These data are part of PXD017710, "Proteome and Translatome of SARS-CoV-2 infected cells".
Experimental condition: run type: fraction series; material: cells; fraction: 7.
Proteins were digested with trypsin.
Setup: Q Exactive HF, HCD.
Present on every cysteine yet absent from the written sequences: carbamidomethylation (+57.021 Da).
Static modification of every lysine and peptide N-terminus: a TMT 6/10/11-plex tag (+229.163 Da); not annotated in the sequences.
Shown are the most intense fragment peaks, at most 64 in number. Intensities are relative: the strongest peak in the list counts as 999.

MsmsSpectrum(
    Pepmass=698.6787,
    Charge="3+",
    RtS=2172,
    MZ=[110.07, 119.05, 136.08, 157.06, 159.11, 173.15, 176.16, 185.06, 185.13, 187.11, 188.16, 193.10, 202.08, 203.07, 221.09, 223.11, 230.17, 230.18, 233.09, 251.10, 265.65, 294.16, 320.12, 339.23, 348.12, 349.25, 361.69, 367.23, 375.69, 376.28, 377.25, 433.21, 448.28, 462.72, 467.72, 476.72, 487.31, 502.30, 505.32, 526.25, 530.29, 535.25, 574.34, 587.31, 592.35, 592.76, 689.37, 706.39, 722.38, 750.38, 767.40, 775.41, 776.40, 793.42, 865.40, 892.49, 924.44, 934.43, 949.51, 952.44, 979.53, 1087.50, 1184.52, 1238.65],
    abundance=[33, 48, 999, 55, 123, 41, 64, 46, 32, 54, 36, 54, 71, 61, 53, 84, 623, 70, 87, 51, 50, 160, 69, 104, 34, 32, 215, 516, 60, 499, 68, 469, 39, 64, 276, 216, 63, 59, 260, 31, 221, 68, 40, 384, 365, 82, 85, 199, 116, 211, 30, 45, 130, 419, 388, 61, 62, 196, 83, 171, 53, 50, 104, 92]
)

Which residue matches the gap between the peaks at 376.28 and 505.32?
A difference of 129.04 is observed; it matches glutamate (E), residue mass 129.04.

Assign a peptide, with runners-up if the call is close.
HYGYN[+0.9840]SYSVSNSEK (0.99)

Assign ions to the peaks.
376.28 (y1), 505.32 (y2), 592.35 (y3), 706.39 (y4), 793.42 (y5), 892.49 (y6), 979.53 (y7), 367.23 (b1), 530.29 (b2), 265.65 (b2^2), 587.31 (b3), 294.16 (b3^2), 750.38 (b4), 375.69 (b4^2), 865.40 (b5), 433.21 (b5^2), 952.44 (b6), 476.72 (b6^2), 487.31 (y2-H2O), 574.34 (y3-H2O), 689.37 (y4-NH3), 775.41 (y5-H2O), 776.40 (y5-NH3), 934.43 (b6-H2O), 467.72 (b6-H2O^2), 1184.52 (b8-H2O), 592.76 (b8-H2O^2), 339.23 (a1), 502.30 (a2), 722.38 (a4), 924.44 (a6), 159.11 (int(SV-CO)), 185.06 (int(N[+0.9840]S-H2O)), 187.11 (int(SV)), 193.10 (int(YG-CO)), 202.08 (int(SN)), 203.07 (int(N[+0.9840]S)), 221.09 (int(YG)), 223.11 (int(SY-CO)), 233.09 (int(SY-H2O)), 251.10 (int(SY)), 110.07 (H immonium), 136.08 (Y immonium), 230.17 (whole tag)

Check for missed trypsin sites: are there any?
It has none.